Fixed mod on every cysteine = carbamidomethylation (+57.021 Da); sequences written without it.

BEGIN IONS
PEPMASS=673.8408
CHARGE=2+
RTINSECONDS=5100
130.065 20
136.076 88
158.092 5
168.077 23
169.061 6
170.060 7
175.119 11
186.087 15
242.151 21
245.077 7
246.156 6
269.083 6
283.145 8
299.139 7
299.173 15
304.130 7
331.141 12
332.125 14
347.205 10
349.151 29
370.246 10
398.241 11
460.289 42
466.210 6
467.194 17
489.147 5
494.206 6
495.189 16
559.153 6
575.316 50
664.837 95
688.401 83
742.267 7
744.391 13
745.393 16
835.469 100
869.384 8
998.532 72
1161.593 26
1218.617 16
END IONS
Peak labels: 136.076 = imm. Y | 158.092 = a2 | 168.077 = b2-H2O | 169.061 = b2-NH3 | 175.119 = y1 | 186.087 = b2 | 246.156 = y2 | 331.141 = b3-H2O | 332.125 = b3-NH3 | 347.205 = y3 | 349.151 = b3 | 460.289 = y4 | 494.206 = b4-H2O | 495.189 = b4-NH3 | 575.316 = y5 | 664.837 = parent-H2O++ | 688.401 = y6 | 835.469 = y7 | 869.384 = b7-H2O | 998.532 = y8 | 1161.593 = y9 | 1218.617 = y10
Possible identities:
1) QGYYFLDLTAR, firm
Modifications: none
Error: +0.3 ppm
Intensity explained: 79%
Bonds covered: 10 of 10
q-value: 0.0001
Taxon: Pisum sativum
Precursor neutral mass: 1345.667 Da
Stretches of unproven order: none

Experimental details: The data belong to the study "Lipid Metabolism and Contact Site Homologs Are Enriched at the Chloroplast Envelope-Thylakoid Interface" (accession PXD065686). This sample is of Lathyrus oleraceus origin. Sample details: material: chloroplast membrane fraction; extract: sucrose gradient membrane fraction, in-gel tryptic digest. Peptides were produced with trypsin as the protease. What were the spectra measured on? Orbitrap Eclipse.